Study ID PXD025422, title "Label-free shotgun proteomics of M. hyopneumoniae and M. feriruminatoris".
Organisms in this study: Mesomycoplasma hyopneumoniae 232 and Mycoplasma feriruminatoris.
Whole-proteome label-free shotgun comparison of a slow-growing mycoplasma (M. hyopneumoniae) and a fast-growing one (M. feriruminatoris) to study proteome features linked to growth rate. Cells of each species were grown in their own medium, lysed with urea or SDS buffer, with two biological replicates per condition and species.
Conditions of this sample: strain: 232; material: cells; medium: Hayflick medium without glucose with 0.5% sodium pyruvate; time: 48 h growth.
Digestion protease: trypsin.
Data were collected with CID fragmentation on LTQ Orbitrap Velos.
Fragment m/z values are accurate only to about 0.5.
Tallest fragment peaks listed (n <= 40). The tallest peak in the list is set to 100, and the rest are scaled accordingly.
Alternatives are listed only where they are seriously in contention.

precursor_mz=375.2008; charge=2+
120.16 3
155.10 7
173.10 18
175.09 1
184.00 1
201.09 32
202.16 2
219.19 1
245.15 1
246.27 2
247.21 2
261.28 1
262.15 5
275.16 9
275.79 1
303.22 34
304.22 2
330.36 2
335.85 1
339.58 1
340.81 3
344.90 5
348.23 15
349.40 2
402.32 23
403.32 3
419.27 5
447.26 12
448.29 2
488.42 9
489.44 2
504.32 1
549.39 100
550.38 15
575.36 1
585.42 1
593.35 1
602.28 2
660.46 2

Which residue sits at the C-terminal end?
The residue is arginine (R).

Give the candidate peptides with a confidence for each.
AEFVGAR (prob. 99%)

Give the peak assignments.
120.16 imm F; 173.10 a2; 201.09 b2; 275.16 y5++; 303.22 y3; 348.23 b3; 402.32 y4; 403.32 y4 M+1; 419.27 a4; 447.26 b4; 448.29 b4 M+1; 549.39 y5; 550.38 y5 M+1

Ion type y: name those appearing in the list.
y3, y4 and y5.

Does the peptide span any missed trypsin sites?
None were missed.